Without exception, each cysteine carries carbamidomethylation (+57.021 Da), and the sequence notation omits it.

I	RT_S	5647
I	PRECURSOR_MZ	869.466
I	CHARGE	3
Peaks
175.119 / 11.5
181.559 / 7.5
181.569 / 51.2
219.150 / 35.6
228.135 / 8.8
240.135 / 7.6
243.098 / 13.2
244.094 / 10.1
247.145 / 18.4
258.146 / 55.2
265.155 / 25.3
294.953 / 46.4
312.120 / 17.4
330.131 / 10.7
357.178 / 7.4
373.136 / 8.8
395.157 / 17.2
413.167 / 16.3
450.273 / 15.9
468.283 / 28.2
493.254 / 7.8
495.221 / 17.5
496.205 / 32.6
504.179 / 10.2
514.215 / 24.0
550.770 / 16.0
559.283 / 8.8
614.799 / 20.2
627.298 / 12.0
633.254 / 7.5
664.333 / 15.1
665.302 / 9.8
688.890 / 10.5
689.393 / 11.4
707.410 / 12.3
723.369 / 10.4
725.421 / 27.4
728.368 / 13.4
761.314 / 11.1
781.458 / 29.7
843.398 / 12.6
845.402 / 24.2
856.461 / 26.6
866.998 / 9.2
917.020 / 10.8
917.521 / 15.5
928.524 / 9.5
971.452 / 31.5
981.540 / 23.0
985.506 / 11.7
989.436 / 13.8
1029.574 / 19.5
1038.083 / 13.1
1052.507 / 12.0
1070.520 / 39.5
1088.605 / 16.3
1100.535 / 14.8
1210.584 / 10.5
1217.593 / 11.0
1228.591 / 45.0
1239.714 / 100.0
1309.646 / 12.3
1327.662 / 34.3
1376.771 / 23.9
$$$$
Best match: [Acetyl]-AESTTLETIEIHPITFPPEVLAR (99%)
Formula: C118H188N28O38
Backbone bonds with an ion: 12 of 22
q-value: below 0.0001
Precursor neutral mass: 2605.376 Da
Order not fixed by the main ion series: A1-E2, T8-I11, P13-I14, P17-A22
Ion assignments: 175.119 (y1 +R), 781.458 (y7), 928.524 (y8 +F), 1029.574 (y9 +T), 1239.714 (y11 +PI), 1376.771 (y12 +H), 688.890 (y12^2), 917.020 (y16^2), 981.540 (y17^2 +E), 1038.083 (y18^2 +L), 1088.605 (y19^2 +T), 243.098 (b2 +[Acetyl]-AE), 330.131 (b3 +S), 312.120 (b3-H2O), 413.167 (b4-H2O), 514.215 (b5-H2O), 627.298 (b6-H2O), 689.393 (y12^2 iso1), 917.521 (y16^2 iso1)

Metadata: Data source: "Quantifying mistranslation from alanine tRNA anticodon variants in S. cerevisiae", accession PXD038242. Sampled organism(s): Saccharomyces cerevisiae. Bead-beating lysis, reduction/alkylation, LysC digestion (or Sulfo-NHS acetylation plus trypsin for Lys variants), C18 stage-tip desalting; C18 nanoLC 95-min gradient, Orbitrap Eclipse data-dependent HCD MS/MS. Conditions of this sample: material: cells; medium: medium lacking leucine and uracil. The digesting enzyme was trypsin. Instrument: Orbitrap Eclipse; fragmentation: HCD.